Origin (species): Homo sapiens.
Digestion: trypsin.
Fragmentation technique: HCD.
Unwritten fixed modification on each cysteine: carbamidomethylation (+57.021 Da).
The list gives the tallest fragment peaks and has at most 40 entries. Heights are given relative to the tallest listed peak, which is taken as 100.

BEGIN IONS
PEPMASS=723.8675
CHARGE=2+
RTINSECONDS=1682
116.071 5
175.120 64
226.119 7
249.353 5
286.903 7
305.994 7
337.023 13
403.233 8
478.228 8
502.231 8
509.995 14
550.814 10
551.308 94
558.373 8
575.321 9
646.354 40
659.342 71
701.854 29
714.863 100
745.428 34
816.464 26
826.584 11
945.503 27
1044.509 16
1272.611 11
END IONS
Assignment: ETDREAVATAVQ[Deamidated]R (near certain)
PTMs: deamidation on Q12
Molecular formula: C58H99N19O24
Matched intensity: 82%
Bonds covered: 9 of 12
Protein match: Exocyst complex component 3 (EXOC3, O60645)
Position in protein: 3-15
Species: Homo sapiens
Observed mass: 1445.720 Da
Fragment ions:
175.12	y1
403.23	y3
478.23	b9-18(2+)
502.23	b4
551.31	y10(2+)
575.32	y5
646.35	y6
659.34	y12(2+)
714.86	p-18(2+)
745.43	y7
816.46	y8
945.50	y9
1044.51	b10
1272.61	b12